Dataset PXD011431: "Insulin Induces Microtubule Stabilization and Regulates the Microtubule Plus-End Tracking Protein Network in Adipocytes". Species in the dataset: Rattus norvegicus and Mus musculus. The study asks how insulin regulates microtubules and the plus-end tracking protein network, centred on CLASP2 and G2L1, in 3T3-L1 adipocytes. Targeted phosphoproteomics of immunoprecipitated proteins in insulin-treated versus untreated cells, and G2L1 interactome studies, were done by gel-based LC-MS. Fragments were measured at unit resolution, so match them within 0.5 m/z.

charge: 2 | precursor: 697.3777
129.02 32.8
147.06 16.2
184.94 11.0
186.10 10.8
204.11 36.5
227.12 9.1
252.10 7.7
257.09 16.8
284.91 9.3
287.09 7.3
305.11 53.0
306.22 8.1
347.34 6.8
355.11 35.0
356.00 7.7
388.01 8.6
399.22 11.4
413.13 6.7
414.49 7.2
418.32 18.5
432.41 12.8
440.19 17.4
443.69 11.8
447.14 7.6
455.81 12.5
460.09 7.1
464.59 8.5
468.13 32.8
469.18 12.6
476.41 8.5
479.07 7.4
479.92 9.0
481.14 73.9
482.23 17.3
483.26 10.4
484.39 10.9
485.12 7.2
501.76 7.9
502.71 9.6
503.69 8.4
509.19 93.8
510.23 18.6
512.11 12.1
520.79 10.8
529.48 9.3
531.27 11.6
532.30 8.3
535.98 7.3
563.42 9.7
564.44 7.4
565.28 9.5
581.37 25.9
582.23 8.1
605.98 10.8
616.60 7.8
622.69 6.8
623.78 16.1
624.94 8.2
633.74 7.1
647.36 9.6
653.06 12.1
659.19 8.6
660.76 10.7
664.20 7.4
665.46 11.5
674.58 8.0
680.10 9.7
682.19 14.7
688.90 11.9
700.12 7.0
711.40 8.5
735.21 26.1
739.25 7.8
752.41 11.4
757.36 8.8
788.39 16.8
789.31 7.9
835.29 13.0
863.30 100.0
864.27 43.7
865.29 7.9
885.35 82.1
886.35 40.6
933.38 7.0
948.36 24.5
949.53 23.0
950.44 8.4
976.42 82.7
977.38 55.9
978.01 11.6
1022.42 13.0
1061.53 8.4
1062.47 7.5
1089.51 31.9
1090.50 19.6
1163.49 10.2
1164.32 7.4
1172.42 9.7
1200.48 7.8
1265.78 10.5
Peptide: [Ammonia-loss]-QLFHPEQLITGK
Confidence: 99%
Other contenders: none in contention
Mods: ammonia loss on the N-terminus | Calculated mass: 1392.7402 Da | Intensity explained: 50% | Neutral mass: 1392.741 Da
Peak labels:
147.06 → y1
204.11 → y2
305.11 → y3
418.32 → y4
531.27 → y5
788.39 → y7
885.35 → y8
1022.42 → y9
509.19 → b4
735.21 → b6
863.30 → b7
976.42 → b8
1089.51 → b9
129.02 → y1-H2O
287.09 → y3-H2O
355.11 → b3-NH3
1061.53 → a9
356.00 → b3-NH3 isotope
510.23 → b4 isotope
789.31 → y7 isotope
864.27 → b7 isotope
886.35 → y8 isotope
977.38 → b8 isotope
1090.50 → b9 isotope